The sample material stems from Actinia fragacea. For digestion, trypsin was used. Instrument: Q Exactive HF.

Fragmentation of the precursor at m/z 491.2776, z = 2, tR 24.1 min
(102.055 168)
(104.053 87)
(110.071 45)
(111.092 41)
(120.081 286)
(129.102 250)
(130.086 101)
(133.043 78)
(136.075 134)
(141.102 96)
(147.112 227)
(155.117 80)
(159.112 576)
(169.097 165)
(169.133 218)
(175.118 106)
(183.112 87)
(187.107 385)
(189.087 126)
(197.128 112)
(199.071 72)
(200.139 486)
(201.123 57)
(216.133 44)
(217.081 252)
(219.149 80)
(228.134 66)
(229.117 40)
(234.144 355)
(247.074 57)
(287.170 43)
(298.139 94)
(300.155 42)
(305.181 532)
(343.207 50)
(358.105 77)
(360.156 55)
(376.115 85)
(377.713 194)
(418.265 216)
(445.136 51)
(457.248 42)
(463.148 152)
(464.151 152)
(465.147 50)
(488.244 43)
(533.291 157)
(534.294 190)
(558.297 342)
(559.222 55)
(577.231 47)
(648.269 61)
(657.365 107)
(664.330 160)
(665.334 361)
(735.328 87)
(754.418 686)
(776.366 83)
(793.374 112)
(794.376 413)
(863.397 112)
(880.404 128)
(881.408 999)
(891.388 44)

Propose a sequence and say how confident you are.
NLPVTNPAR (confidence 99%)

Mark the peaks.
175.118 → y1
343.207 → y3
457.248 → y4
558.297 → y5
657.365 → y6
754.418 → y7
377.713 → y7^2
228.134 → b2
200.139 → a2